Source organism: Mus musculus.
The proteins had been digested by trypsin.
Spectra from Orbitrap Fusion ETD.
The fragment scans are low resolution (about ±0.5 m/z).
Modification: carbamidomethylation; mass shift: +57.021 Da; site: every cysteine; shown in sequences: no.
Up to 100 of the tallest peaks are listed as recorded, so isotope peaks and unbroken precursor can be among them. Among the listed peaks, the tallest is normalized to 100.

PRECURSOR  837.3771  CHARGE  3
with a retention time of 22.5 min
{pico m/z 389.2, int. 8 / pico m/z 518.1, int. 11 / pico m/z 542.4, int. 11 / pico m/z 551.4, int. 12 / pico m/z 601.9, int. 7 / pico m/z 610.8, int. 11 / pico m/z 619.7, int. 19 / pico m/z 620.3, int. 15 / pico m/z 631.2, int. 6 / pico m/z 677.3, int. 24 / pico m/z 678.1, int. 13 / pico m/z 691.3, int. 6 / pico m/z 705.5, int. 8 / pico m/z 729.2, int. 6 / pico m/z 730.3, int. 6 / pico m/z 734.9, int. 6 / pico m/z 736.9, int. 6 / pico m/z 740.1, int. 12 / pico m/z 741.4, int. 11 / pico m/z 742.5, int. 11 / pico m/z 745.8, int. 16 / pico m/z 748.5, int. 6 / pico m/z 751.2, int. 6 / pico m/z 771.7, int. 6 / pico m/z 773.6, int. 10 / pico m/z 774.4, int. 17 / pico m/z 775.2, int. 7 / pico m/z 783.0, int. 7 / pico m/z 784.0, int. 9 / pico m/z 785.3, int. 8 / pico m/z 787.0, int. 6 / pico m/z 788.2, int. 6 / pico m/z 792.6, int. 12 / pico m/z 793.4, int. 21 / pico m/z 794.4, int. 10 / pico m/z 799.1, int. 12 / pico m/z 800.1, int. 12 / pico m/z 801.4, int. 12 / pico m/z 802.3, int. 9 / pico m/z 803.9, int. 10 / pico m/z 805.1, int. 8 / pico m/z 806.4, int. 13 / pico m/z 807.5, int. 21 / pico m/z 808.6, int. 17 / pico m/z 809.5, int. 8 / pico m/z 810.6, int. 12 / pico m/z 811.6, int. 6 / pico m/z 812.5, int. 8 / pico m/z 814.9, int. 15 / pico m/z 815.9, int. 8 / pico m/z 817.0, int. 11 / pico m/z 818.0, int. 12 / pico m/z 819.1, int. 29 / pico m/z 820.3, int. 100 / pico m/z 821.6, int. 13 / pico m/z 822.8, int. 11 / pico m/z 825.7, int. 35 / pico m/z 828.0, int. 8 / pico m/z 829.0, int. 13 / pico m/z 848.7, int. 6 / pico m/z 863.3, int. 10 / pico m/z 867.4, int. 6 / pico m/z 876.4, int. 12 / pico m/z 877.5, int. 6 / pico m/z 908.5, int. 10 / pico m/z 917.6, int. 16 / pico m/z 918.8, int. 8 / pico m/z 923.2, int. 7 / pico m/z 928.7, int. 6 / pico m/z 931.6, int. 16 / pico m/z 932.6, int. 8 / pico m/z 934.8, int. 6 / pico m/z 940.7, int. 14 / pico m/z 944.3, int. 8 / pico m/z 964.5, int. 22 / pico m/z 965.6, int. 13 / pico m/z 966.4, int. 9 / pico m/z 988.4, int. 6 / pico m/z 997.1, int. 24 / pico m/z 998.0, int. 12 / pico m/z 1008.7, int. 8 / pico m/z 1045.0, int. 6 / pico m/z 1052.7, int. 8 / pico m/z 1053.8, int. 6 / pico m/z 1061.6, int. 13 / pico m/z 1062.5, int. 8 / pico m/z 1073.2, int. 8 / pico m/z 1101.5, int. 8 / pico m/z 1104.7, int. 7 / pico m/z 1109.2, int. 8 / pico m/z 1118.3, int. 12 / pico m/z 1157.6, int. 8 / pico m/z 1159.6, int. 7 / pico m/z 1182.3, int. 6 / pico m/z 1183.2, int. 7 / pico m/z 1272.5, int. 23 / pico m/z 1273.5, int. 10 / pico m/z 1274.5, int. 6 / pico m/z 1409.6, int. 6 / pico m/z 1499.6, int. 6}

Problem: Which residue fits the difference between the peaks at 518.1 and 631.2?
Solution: gap=113.1; residue=leucine or isoleucine (L/I); residue mass=113.1

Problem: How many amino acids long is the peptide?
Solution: The peptide is 21 residues long.

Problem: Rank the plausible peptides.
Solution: CDLEIQANGRDHHTADLCQEK - 99%

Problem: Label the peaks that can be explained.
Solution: 863.3 y7, 964.5 y8, 1101.5 y9, 551.4 y9++, 619.7 y10++, 784.0 y13++, 876.4 y15++, 940.7 y16++, 997.1 y17++, 1061.6 y18++, 389.2 b3, 518.1 b4, 631.2 b5, 944.3 b8, 1157.6 b10, 1272.5 b11, 1409.6 b12, 705.5 b12++, 917.6 b16++, 867.4 y15-H2O++, 741.4 b6-H2O, 812.5 b7-H2O, 908.5 b16-H2O++, 1045.0 b18-H2O++, 677.3 y5 or y11++, 745.8 y19+++ or b19+++, 1118.3 y19++ or b19++, 965.6 y8 isotope, 1273.5 b11 isotope

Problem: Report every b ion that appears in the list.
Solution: b3, b4, b5, b8, b10, b11, b12 and b16.

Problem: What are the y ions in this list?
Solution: y7, y8, y9, y10, y13, y15, y16, y17 and y18.

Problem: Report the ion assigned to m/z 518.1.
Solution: Identity of m/z 518.1: b4 - the first 4 residues (CDLE), charge 1+.